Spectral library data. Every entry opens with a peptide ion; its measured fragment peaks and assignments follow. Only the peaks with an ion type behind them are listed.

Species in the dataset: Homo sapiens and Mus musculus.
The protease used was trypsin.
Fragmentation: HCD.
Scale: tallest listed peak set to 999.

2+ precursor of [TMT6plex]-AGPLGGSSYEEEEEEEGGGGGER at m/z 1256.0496
#1 175.118;281 <y1>
#2 230.169;999 <cleaved tag>
#3 273.211;361 <a1>
#4 301.206;593 <b1>
#5 358.228;327 <b2>
#6 455.281;148 <b3>
#7 532.244;131 <y6>
#8 540.368;378 <a4>
#9 568.364;197 <b4>
#10 589.266;411 <y7>
#11 625.379;280 <b5>
#12 718.309;212 <y8>
#13 847.347;270 <y9>
#14 1105.426;157 <y11>
#15 1247.536;167 <precursor-17^2+>
#16 1492.579;153 <y14>
Chance of being right: 99%

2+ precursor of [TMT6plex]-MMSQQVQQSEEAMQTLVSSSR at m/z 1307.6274
#1 175.118;162 <y1>
#2 230.169;999 <cleaved tag>
#3 333.215;269 <a1>
#4 361.209;507 <b1>
#5 436.216;241 <y4>
#6 464.258;85 <a2>
#7 492.251;350 <b2>
#8 535.279;106 <y5>
#9 551.285;132 <a3>
#10 579.282;296 <b3>
#11 648.364;131 <y6>
#12 679.344;140 <a4>
#13 707.341;377 <b4>
#14 749.412;114 <y7>
#15 807.400;257 <a5>
#16 835.398;630 <b5>
#17 877.456;72 <y8>
#18 934.465;364 <b6>
#19 1062.523;247 <b7>
#20 1079.547;268 <y10>
#21 1190.585;125 <b8>
#22 1208.573;139 <y11>
#23 1299.121;93 <precursor-17^2+>
#24 1299.612;185 <precursor-17^2+ M+1>
#25 1424.658;124 <y13>
#26 1535.685;145 <b11>
#27 1680.774;131 <y15>
Chance of being right: 99%

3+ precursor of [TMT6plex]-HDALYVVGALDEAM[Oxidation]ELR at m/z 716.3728
#1 136.075;529 <immonium Y>
#2 157.097;45 <int(VG)>
#3 175.118;139 <y1>
#4 228.133;38 <int(VGA)>
#5 230.169;200 <cleaved tag>
#6 241.631;84 <b2^2+>
#7 277.150;160 <b3^2+>
#8 288.202;164 <y2>
#9 333.692;229 <b4^2+>
#10 367.229;75 <b1>
#11 415.224;322 <b5^2+>
#12 417.245;39 <y3>
#13 464.757;149 <b6^2+>
#14 482.256;180 <b2>
#15 500.285;51 <y4-64>
#16 542.801;41 <b8^2+>
#17 543.302;52 <b8^2+ M+1>
#18 553.292;417 <b3>
#19 564.282;36 <y4>
#20 571.318;113 <y5-64>
#21 635.316;74 <y5>
#22 638.379;94 <a4>
#23 666.375;999 <b4>
#24 700.359;191 <y6-64>
#25 764.358;91 <y6>
#26 801.442;87 <a5>
#27 815.386;248 <y7-64>
#28 829.438;719 <b5>
#29 879.384;167 <y7>
#30 992.466;66 <y8>
#31 999.511;87 <y9-64>
#32 1027.566;36 <b7>
#33 1056.528;367 <y10-64>
#34 1063.506;45 <y9>
#35 1120.523;149 <y10>
#36 1155.601;152 <y11-64>
#37 1219.592;38 <y11>
#38 1220.602;49 <y11 M+1>
Chance of being right: 99%

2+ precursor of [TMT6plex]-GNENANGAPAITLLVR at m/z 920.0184
#1 175.119;531 <y1>
#2 226.118;146 <int(GAP)>
#3 230.170;999 <cleaved tag>
#4 257.161;103 <y2-17>
#5 259.197;77 <a1>
#6 274.187;79 <y2>
#7 282.181;130 <int(PAI)>
#8 287.191;159 <b1>
#9 370.245;77 <y3-17>
#10 373.239;114 <a2>
#11 383.229;113 <int(PAIT)>
#12 387.271;76 <y3>
#13 401.234;237 <b2>
#14 496.313;82 <int(PAITL)>
#15 500.355;80 <y4>
#16 502.282;200 <a3>
#17 530.277;273 <b3>
#18 601.404;115 <y5>
#19 616.323;86 <a4>
#20 644.320;309 <b4>
#21 687.363;123 <a5>
#22 715.356;170 <b5>
#23 829.400;199 <b6>
#24 882.573;255 <y8>
#25 886.422;191 <b7>
#26 887.424;195 <b7 M+1>
#27 911.511;270 <precursor-17^2+>
#28 929.463;175 <a8>
#29 940.434;138 <b8-17>
#30 957.458;620 <b8>
#31 1010.634;137 <y10>
#32 1124.676;112 <y11>
#33 1195.715;87 <y12>
#34 1309.756;83 <y13>
Chance of being right: 99%